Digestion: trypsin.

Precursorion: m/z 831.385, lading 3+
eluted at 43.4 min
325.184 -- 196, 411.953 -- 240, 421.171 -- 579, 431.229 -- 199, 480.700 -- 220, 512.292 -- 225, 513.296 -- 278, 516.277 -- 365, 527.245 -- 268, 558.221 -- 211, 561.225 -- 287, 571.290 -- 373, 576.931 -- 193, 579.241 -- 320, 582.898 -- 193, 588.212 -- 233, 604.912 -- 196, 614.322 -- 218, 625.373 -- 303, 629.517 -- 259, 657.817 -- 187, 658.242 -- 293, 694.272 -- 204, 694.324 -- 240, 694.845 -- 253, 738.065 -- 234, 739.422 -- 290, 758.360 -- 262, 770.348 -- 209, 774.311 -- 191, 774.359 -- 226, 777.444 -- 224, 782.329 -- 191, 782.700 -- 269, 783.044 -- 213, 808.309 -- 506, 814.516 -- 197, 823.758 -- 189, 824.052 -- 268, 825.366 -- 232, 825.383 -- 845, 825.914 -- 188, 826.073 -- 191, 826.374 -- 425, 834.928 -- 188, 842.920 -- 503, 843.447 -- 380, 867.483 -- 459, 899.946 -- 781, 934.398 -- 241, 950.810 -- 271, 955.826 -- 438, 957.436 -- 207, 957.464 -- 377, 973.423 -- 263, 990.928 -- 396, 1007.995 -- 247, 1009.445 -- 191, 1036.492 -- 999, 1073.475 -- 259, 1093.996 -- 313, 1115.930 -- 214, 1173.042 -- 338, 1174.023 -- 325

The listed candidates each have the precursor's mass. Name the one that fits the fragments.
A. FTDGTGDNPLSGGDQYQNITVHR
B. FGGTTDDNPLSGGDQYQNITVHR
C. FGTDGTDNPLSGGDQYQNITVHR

Answer: C
Matching b and y ions: 13 for A, 11 for B and 15 for C.

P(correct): 99%
Identified fragments: {"internal-NPL": 325.18, "b4": 421.17, "y4": 512.29, "internal-PLSGGD": 527.25, "b6-H2O": 561.23, "y9-NH3 2+": 571.29, "b6": 579.24, "y5": 625.37, "b7": 694.27, "y6": 739.42, "b8": 808.31, "p-H2O 3+": 825.38, "y15 2+": 842.92, "y7": 867.48, "y16 2+": 899.95, "y17 2+": 957.46, "y18 2+": 1008.00, "y19 2+": 1036.49, "y20 2+": 1094.00, "y22 2+": 1173.04}